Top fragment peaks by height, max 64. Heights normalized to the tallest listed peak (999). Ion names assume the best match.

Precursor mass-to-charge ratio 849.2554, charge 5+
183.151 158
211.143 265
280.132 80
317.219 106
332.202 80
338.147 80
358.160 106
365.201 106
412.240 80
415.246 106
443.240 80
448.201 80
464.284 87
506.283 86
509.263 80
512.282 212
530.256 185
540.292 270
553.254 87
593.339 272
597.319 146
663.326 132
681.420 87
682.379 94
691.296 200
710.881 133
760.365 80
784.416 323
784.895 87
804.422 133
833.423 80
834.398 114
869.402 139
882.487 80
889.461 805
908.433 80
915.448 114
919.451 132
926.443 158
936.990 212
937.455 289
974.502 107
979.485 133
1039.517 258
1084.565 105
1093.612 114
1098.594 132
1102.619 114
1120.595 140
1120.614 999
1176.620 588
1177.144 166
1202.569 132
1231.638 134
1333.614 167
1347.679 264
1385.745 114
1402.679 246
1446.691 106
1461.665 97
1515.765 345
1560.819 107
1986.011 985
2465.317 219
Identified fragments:
y_3: 317.219
y_9++: 512.282
y_10: 1120.614
y_16++: 889.461
y_18++: 974.502
b_3: 332.202
b_5: 540.292
b_6: 597.319
b_10: 926.443
b_11: 1039.517
b_14: 1402.679
b_15: 1515.765
b_17++: 908.433
b_19: 1986.011
b_23++: 1176.620
b_24: 2465.317
y_10-H2O: 1102.619
y_11-NH3: 1231.638
y_17-H2O++: 936.990
y_22-NH3++: 1177.144
internal-IP-CO: 183.151
internal-IP: 211.143
First choice: AFIAHGGTNGIYEAIYHGIPIVGIPLFGDQPDNINHIVAK
Probability correct: 90%
Modified residues: none
Chemical formula: C197H297N51O54
Monoisotopic mass: 4241.2062 Da
Precursor mass error: +8.1 ppm
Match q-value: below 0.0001
Protein: UDP-glucuronosyltransferase (Ugt2b1, Q8R084)
Location: 371-410
Neutral mass: 4241.241 Da
Residues whose order the peaks leave open: A1-I3, A4-H5, G7-G10, Y12-A14, Y16-H17, G18-I19, P20-V22, P25-Q30, D32-I37, V38-K40

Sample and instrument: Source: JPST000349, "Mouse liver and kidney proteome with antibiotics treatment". The sample is from Mus musculus. The digestion used trypsin. The measurements were made on TripleTOF 5600.